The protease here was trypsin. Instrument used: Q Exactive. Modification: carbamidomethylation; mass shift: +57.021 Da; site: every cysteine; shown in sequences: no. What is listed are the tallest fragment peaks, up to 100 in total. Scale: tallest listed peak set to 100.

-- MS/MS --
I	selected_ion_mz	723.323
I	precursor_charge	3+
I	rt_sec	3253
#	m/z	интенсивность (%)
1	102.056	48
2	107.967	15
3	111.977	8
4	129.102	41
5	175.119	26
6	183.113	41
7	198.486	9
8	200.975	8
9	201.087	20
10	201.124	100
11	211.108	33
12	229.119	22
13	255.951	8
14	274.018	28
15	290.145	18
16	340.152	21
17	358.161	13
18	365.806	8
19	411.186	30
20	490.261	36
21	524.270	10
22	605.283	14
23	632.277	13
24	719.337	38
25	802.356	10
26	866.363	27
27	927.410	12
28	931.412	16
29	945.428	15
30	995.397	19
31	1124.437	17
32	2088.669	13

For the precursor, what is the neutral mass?
The neutral mass is 2166.947 Da, from (m/z − 1.00728) × 3.

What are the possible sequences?
EVEAIKDCVEEM(ox)NDTVDR (prob. 99%)

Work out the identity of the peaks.
201.124,a2
102.056,a1
719.337,y6
490.261,y4
211.108,b2-18
411.186,b4-18
866.363,y7
175.119,y1
229.119,b2
340.152,b3-18
201.087,internal-EA
995.397,y8
290.145,y2
1124.437,y9
931.412,b16-17^2
945.428,b8
605.283,y5
358.161,b3
927.410,b8-18
524.270,b5-18

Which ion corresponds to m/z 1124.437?
m/z 1124.437, ion y9, the last 9 residues (EEMNDTVDR), charge 1+.